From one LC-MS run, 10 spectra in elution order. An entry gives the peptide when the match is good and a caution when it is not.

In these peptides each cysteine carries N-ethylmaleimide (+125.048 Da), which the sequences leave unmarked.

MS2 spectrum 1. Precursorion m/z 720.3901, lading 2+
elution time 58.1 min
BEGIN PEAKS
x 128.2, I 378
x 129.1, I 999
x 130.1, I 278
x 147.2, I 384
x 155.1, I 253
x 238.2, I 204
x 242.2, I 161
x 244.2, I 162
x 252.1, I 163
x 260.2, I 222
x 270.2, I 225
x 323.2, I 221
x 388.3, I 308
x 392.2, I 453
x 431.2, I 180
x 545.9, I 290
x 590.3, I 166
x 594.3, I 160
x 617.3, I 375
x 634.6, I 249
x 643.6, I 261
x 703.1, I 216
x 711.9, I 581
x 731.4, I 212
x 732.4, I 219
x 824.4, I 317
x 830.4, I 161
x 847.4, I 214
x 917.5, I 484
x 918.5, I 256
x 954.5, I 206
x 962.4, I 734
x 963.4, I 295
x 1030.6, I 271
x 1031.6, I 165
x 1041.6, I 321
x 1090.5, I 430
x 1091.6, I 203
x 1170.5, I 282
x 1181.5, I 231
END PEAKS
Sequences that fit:
1) [Delta:H(2)C(2)]-AGPGTLSVTIEGPSK (probable, 85%)
Mods: an acetaldehyde adduct on the N-terminus
Calculated mass: 1438.7668 Da
Bond coverage: 8 of 14
Stretches of unproven order: A1-G2, G4-T5, T9-E11, G12-S14
Assigned peaks: 129.1 -> y1-18, 147.2 -> y1, 155.1 -> b2, 252.1 -> b3, 388.3 -> y4, 392.2 -> b5-18, 634.6 -> y13-18^2+, 643.6 -> y13^2+, 731.4 -> y7, 830.4 -> y8, 917.5 -> y9, 918.5 -> y9 isotope, 1030.6 -> y10, 1031.6 -> y10 isotope

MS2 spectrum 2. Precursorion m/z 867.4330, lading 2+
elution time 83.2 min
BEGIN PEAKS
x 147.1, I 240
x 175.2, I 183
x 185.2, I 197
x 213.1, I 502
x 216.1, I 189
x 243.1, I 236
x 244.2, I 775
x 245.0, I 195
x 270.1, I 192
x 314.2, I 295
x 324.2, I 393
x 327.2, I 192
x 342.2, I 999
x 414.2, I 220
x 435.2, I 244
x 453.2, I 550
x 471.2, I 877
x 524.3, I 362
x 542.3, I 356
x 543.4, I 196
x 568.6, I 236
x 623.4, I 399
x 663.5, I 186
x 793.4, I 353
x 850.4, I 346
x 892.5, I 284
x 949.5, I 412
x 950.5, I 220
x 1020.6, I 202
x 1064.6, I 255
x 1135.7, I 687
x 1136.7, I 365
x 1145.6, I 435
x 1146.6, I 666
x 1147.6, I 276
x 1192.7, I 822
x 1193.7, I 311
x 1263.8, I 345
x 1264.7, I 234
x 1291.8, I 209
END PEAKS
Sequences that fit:
1) [Delta:H(2)C(2)]-EGEEAGPGDPLLEAVPK (probable, 85%)
Mods: an acetaldehyde adduct on the N-terminus
Calculated mass: 1732.8519 Da
Bond coverage: 9 of 16
Stretches of unproven order: E1-G2, P7-L12, A14-V15
Assigned peaks: 147.1 -> y1, 185.2 -> a2, 213.1 -> b2, 244.2 -> y2, 314.2 -> a3, 324.2 -> b3-18, 342.2 -> b3, 414.2 -> y4, 453.2 -> b4-18, 471.2 -> b4, 524.3 -> b5-18, 542.3 -> b5, 543.4 -> y5, 568.6 -> y11^2+, 850.4 -> b9-18, 1020.6 -> y10-18, 1135.7 -> y11, 1136.7 -> y11 isotope, 1192.7 -> y12, 1193.7 -> y12 isotope, 1263.8 -> y13, 1264.7 -> y13 isotope

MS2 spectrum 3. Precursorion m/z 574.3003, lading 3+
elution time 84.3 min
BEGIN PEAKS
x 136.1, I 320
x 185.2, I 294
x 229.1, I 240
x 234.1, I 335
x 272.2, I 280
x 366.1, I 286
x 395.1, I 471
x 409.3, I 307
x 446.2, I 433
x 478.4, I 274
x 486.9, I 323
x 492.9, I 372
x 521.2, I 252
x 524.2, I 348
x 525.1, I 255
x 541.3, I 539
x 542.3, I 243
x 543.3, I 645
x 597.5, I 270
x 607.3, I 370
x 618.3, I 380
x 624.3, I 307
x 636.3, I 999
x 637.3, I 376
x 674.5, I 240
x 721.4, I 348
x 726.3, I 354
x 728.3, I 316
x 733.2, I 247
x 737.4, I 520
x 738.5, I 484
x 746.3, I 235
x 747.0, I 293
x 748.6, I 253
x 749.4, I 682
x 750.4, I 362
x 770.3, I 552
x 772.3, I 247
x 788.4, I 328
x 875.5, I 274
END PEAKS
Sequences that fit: no reliable match

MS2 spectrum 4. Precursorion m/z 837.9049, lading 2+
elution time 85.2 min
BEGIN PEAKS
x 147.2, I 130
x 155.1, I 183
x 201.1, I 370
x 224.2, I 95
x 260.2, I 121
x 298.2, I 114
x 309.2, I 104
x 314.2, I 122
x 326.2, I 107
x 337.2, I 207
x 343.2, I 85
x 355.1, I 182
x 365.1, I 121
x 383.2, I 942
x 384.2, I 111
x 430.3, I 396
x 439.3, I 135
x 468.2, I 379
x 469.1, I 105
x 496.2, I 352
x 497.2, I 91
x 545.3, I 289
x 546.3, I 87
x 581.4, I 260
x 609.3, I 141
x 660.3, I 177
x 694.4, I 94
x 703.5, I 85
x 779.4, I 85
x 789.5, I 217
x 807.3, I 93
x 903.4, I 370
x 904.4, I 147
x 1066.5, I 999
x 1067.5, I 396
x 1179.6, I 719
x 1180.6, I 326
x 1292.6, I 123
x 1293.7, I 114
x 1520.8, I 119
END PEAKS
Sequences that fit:
1) GPCIIYNEDN[Deamidated]GIIK (confident, 99%)
Mods: deamidation on N10
Calculated mass: 1673.7971 Da
Bond coverage: 11 of 13
Stretches of unproven order: G1-P2, G11-I12
Assigned peaks: 147.2 -> y1, 155.1 -> b2, 260.2 -> y2, 355.1 -> a3, 365.1 -> b3-18, 383.2 -> b3, 384.2 -> b3 isotope, 430.3 -> y4, 468.2 -> a4, 496.2 -> b4, 497.2 -> b4 isotope, 545.3 -> y5, 546.3 -> y5 isotope, 581.4 -> a5, 609.3 -> b5, 660.3 -> y6, 789.5 -> y7, 903.4 -> y8, 904.4 -> y8 isotope, 1066.5 -> y9, 1067.5 -> y9 isotope, 1179.6 -> y10, 1180.6 -> y10 isotope, 1292.6 -> y11, 1293.7 -> y11 isotope, 1520.8 -> y12

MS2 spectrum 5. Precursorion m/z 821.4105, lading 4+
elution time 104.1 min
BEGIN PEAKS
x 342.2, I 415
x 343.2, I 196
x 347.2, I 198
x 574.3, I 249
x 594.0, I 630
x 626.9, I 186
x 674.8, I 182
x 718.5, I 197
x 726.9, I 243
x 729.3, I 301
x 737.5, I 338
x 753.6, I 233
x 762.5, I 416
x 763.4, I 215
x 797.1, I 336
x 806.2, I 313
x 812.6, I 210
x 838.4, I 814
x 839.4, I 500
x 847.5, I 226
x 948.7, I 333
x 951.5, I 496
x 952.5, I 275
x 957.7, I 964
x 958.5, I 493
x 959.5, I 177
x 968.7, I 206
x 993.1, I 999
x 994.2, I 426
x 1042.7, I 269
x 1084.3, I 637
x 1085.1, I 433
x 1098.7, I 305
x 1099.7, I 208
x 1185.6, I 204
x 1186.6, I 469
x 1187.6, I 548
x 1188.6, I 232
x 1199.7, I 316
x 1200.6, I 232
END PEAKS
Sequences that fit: unidentified

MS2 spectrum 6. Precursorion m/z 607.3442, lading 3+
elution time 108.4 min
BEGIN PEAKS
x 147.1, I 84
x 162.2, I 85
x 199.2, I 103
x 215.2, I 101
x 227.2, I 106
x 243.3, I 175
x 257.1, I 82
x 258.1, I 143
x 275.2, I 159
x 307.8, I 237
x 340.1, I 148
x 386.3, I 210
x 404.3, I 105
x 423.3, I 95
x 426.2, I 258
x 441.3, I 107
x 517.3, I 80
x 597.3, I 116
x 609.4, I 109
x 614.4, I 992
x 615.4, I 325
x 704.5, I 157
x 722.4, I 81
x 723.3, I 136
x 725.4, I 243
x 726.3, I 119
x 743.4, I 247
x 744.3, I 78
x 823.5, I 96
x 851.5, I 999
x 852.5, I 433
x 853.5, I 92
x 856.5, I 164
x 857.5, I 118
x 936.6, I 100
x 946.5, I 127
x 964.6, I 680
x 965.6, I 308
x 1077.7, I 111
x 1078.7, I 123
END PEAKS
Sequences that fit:
1) [Acetyl]-EIRPALELLEPIEQK (possible, 60%)
Assigned peaks: 147.1 -> y1, 258.1 -> y2-17, 275.2 -> y2, 307.8 -> y5^2+, 386.3 -> y3-18, 404.3 -> y3, 423.3 -> b3-18, 426.2 -> b7^2+, 441.3 -> b3, 517.3 -> y4, 597.3 -> y5-17 or y10-18^2+, 609.4 -> b5, 614.4 -> y5, 615.4 -> y5 isotope, 704.5 -> b6-18, 722.4 -> b6, 725.4 -> y6-18, 726.3 -> y6-18 isotope, 743.4 -> y6, 744.3 -> y6 isotope, 851.5 -> b7, 852.5 -> b7 isotope, 856.5 -> y7, 946.5 -> b8-18, 964.6 -> b8, 965.6 -> b8 isotope, 1077.7 -> b9

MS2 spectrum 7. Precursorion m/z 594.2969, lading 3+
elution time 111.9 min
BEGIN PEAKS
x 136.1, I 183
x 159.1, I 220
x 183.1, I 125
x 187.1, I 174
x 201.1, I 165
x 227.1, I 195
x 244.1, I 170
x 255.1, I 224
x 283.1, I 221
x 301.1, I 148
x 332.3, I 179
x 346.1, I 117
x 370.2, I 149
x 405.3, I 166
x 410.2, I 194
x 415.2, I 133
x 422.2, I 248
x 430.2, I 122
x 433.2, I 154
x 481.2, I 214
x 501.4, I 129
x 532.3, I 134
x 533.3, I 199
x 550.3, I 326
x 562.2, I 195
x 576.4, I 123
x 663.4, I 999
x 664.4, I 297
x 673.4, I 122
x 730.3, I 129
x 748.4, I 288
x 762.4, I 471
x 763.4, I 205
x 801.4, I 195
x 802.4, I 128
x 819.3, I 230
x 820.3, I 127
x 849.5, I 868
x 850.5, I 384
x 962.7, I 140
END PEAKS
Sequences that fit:
1) [Acetyl]-EFNEEGALSVLQQFK (likely, 80%)
Assigned peaks: 301.1 -> b2-18, 332.3 -> y5^2+, 405.3 -> y3-17 or a3, 410.2 -> b7^2+, 415.2 -> b3-18, 422.2 -> y3, 433.2 -> b3, 501.4 -> b9-18^2+, 532.3 -> y4-18, 533.3 -> y4-17, 550.3 -> y4, 562.2 -> b4, 663.4 -> y5, 664.4 -> y5 isotope, 673.4 -> b5-18, 730.3 -> b6-18, 748.4 -> b6, 762.4 -> y6, 763.4 -> y6 isotope, 819.3 -> b7, 820.3 -> b7 isotope, 849.5 -> y7, 850.5 -> y7 isotope, 962.7 -> y8

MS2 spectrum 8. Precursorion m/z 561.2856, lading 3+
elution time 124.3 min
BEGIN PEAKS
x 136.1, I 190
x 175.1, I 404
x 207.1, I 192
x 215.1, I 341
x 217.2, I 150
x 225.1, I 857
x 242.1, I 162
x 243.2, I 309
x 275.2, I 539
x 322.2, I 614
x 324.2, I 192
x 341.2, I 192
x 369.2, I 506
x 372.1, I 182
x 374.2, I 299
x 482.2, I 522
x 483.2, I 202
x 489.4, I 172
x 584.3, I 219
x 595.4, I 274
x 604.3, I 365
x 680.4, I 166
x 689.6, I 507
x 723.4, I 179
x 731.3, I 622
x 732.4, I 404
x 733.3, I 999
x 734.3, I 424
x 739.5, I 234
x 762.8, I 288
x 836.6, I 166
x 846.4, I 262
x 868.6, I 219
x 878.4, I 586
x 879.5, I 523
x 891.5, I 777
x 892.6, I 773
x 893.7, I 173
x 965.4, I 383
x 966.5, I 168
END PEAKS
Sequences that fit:
1) [Acetyl]-YYLIQLLEDDAQR (probable, 85%)
Mods: acetylation on the N-terminus
Calculated mass: 1680.8359 Da
Bond coverage: 10 of 12
Stretches of unproven order: Y1-Y2, A11-Q12
Assigned peaks: 136.1 -> Y immonium, 175.1 -> y1, 341.2 -> a2, 369.2 -> b2, 374.2 -> y3, 482.2 -> b3, 483.2 -> b3 isotope, 489.4 -> y4, 595.4 -> b4, 604.3 -> y5, 723.4 -> b5, 733.3 -> y6, 734.3 -> y6 isotope, 836.6 -> b6, 846.4 -> y7

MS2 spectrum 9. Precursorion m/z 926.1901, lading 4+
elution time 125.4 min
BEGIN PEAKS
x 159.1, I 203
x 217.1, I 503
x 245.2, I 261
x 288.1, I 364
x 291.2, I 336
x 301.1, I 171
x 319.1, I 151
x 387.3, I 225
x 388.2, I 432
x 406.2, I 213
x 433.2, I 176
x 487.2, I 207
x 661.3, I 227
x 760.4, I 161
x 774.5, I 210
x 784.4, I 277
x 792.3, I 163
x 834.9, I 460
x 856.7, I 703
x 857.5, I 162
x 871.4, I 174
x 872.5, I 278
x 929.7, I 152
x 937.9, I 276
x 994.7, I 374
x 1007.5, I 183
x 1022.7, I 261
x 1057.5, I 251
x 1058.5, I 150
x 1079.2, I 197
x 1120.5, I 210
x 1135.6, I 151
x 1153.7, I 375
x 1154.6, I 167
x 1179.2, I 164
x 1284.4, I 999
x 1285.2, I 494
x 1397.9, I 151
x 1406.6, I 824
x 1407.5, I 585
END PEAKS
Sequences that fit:
1) [Acetyl]-EFSVTDAVPFPISLIWNHDSEDTEGVHEVFSR (unlikely, 35%)
Assigned peaks: 159.1 -> W immonium, 245.2 -> y2-17, 291.2 -> a2, 301.1 -> b2-18, 319.1 -> b2, 388.2 -> b3-18 or y6^2+, 406.2 -> b3, 487.2 -> b4-18, 774.5 -> y6, 792.3 -> b7, 856.7 -> y22^3+, 872.5 -> y15^2+, 929.7 -> y16^2+, 937.9 -> y24^3+, 994.7 -> y26^3+, 1022.7 -> y17^2+ or b27^3+, 1079.2 -> y18^2+, 1135.6 -> b10 or y19^2+, 1179.2 -> y20^2+, 1284.4 -> y22^2+, 1406.6 -> y24^2+

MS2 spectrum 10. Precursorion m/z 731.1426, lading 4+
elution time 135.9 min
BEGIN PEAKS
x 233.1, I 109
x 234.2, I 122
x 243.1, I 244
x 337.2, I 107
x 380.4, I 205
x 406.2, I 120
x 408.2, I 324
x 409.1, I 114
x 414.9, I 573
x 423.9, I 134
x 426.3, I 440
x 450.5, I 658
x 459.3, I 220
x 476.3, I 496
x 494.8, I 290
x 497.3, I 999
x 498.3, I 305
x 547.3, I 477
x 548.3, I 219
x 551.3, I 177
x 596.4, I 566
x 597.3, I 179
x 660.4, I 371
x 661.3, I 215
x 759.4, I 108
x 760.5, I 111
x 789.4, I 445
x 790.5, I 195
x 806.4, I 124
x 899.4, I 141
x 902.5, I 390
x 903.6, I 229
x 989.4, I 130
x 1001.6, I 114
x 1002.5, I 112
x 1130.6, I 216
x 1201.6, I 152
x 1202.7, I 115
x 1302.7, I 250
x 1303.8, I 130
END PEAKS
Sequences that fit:
1) [Delta:H(2)C(2)]-VGATAAVYSAAILEYLTAEVLELAGNASK (probable, 90%)
Mods: an acetaldehyde adduct on the N-terminus
Calculated mass: 2920.5434 Da
Bond coverage: 17 of 28
Stretches of unproven order: V1-A5, L13-L16, G25-A27, S28-K29
Assigned peaks: 234.2 -> y2, 337.2 -> b4-18, 380.4 -> b8^2+, 408.2 -> b5-18, 409.1 -> b5-18 isotope, 423.9 -> b9^2+, 426.3 -> b5, 459.3 -> b10^2+ or y5-17, 476.3 -> y5, 494.8 -> b11^2+, 497.3 -> b6, 498.3 -> b6 isotope, 547.3 -> y6, 548.3 -> y6 isotope, 551.3 -> b12^2+, 596.4 -> b7, 597.3 -> b7 isotope, 660.4 -> y7, 759.4 -> b8, 789.4 -> y8, 790.5 -> y8 isotope, 899.4 -> b10-18, 902.5 -> y9, 903.6 -> y9 isotope, 1001.6 -> y10, 1130.6 -> y11, 1201.6 -> y12, 1202.7 -> y12 isotope, 1302.7 -> y13, 1303.8 -> y13 isotope

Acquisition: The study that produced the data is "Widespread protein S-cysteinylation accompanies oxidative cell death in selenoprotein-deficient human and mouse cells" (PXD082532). Species listed for the study: Homo sapiens and Mus musculus. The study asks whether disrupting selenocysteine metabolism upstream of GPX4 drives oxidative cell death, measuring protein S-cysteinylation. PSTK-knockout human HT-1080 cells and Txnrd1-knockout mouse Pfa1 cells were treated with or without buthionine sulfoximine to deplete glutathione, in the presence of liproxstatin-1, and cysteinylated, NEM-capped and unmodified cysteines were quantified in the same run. In situ TCA precipitation, lysis with NEM thiol blocking, acetone re-precipitation, in-gel trypsin digestion; C18 nanoLC 130-min gradient, Orbitrap Fusion Lumos with FAIMS (-40/-55/-70 V), DDA with HCD and ion-trap MS2. For digestion, trypsin was used. Measured on Orbitrap Fusion Lumos (HCD). Fragments were measured at unit resolution, so match them within 0.5 m/z.